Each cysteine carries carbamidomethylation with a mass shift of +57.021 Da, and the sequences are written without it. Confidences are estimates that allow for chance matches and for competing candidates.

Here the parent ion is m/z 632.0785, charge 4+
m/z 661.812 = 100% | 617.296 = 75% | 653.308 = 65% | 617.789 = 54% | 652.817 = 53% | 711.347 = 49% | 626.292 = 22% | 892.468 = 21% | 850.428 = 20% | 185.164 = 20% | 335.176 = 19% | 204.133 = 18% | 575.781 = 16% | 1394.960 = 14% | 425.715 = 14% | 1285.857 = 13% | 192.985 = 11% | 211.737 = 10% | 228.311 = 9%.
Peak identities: y2 +GK 204.13; y3 +M 335.18; y9 892.47; b8 850.43; b8(2+) 425.72; b10(2+) +WN 575.78; b11(2+) +T 626.29; b12(2+) +A 661.81; b13(2+) +V 711.35; b11-H2O(2+) 617.30; b11-NH3(2+) 617.79; b12-H2O(2+) 652.82; b12-NH3(2+) 653.31
Best hit: DRDHGGVLWNTAVVISNSGLVMGK (90%)
Calculated monoisotopic mass: 2524.2856 Da | Precursor mass error: -0.3 ppm | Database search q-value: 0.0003 | From protein: Beta-ureidopropionase (Upb1, Q03248) | Location: 170-193 | Taxon: Rattus norvegicus

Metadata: Source organism: Rattus norvegicus. The study examines how the pesticide and mitochondrial complex I inhibitor tebufenpyrad affects liver cells using proteomics. Primary rat hepatocytes were exposed for 24 hours to tebufenpyrad or a DMSO solvent control in triplicate, and both cell lysates and culture media (secretome) were analysed. Sample conditions: treatment: vehicle (DMSO); dose: 0 µM (1% DMSO); time: 24 h. The proteins were cleaved with trypsin. Spectra from Q Exactive.